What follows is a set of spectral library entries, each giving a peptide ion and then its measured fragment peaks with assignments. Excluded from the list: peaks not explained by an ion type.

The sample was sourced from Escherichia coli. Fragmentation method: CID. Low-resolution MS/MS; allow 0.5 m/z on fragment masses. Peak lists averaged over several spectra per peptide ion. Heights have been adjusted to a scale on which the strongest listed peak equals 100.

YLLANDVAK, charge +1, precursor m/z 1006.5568
<peaks>
317.2; 9 (y3+),
461.1; 11 (b4+),
546.2; 46 (y5+),
617.2; 57 (y6+),
672.2; 26 (b6-H2O+),
690.2; 27 (b6+),
712.3; 16 (y7-H2O+),
730.2; 100 (y7+),
731.3; 23 (y7+ isotope),
761.3; 13 (a7+),
772.3; 53 (b7-NH3+),
789.3; 22 (b7+),
843.3; 37 (y8+),
860.4; 16 (b8+),
988.5; 69 (parent-H2O+),
989.4; 90 (parent-NH3+)
</peaks>
Match probability: 0.99

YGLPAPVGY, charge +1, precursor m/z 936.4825
<peaks>
435.2; 52 (y4+),
436.2; 5 (y4+ isotope),
502.2; 12 (b5+),
503.3; 2 (b5+ isotope),
603.2; 100 (y6+),
604.3; 11 (y6+ isotope),
670.3; 10 (a7+),
698.3; 42 (b7+),
699.4; 6 (b7+ isotope),
716.4; 14 (y7+),
717.3; 3 (y7+ isotope),
737.3; 6 (b8-H2O+),
738.3; 2 (b8-H2O+ isotope),
755.3; 17 (b8+),
756.4; 3 (b8+ isotope),
918.4; 15 (parent-H2O+)
</peaks>
Match probability: 0.99

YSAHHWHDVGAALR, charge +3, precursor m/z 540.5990
<peaks>
288.2; 21 (y2+),
420.0; 25 (y8++),
460.4; 50 (b7++),
487.1; 100 (y5+),
488.2; 25 (y5+ isotope),
513.0; 42 (y9++),
517.6; 84 (b8++),
534.8; 35 (parent-H2O+++),
567.3; 37 (b9++),
581.5; 40 (y10++),
586.3; 35 (y6+),
595.6; 27 (b10++),
685.3; 32 (y12++),
701.3; 45 (y7+)
</peaks>
Match probability: 0.99